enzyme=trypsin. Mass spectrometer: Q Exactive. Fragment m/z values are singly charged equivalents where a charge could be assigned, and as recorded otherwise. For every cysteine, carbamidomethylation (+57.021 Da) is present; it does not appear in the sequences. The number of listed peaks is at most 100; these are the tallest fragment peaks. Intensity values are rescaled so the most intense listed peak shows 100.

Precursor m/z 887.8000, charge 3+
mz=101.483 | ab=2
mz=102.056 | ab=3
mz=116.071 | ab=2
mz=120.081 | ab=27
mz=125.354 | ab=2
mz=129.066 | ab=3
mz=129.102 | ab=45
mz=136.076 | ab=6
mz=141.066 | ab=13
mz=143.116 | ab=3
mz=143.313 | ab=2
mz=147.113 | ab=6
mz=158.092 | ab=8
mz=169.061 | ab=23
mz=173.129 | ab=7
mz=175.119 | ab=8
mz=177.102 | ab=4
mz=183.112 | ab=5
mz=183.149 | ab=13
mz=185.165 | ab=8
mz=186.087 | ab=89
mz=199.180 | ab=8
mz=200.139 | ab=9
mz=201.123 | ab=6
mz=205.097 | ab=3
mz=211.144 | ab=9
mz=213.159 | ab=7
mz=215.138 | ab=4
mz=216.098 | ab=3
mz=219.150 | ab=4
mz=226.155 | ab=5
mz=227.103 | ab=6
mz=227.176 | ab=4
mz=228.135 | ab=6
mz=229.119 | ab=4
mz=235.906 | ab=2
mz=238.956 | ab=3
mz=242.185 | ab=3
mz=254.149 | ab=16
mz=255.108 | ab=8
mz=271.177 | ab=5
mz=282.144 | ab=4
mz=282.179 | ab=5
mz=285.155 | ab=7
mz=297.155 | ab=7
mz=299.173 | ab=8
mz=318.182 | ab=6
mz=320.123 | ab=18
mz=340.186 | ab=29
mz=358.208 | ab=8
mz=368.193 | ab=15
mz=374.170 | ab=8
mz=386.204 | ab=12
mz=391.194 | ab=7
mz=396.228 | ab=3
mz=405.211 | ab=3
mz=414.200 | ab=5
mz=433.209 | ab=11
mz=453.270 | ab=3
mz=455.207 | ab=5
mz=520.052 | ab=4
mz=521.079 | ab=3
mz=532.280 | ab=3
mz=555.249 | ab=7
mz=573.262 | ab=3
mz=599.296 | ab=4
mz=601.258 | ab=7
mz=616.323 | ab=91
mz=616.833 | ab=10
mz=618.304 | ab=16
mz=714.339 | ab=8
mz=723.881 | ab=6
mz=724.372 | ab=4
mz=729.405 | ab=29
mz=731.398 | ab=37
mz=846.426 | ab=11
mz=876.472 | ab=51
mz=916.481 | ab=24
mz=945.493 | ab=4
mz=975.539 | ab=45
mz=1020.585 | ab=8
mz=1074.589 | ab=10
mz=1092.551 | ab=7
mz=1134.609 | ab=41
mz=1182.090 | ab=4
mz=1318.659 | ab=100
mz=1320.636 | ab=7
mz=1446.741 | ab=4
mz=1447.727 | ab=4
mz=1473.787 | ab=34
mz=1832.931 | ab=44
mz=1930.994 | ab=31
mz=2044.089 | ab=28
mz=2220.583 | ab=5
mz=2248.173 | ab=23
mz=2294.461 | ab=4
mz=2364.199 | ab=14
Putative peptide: ANIDGFLVGGASLKPEFVDIINSRE (prob. 0.99)
PTMs: none
Backbone bonds with an ion: 12 of 24
Source protein: Triosephosphate isomerase (DASC09_015520, A0AAV5QHG6)
Residues: 227-251
Precursor neutral mass: 2660.378 Da
Stretches of unproven order: A1-N2, G5-V8, G9-L13, P15-E16, I21-N22, S23-E25
Fragment ions: y3 +SRE (391.19) | y6 +IIN (731.40) | y7 +D (846.43) | y8 +V (945.49) | y9 +F (1092.55) | y11 +PE (1318.66) | y12 +K (1446.74) | y12 2+ (723.88) | y17 2+ (916.48) | y21 (2248.17) | b2 +AN (186.09) | b3 +I (299.17) | b4 +D (414.20) | b19 (1930.99) | b20 +I (2044.09) | y3-NH3 (374.17) | b2-NH3 (169.06) | b3-NH3 (282.14) | b6-NH3 (601.26) | b7-NH3 (714.34) | a2 (158.09) | a3 (271.18) | a4 (386.20) | int. GAS (216.10) | int. VGGA (285.16) | int. GFL (318.18) | int. DGF (320.12) | int. IDGF (433.21) | imm E (102.06) | imm F (120.08)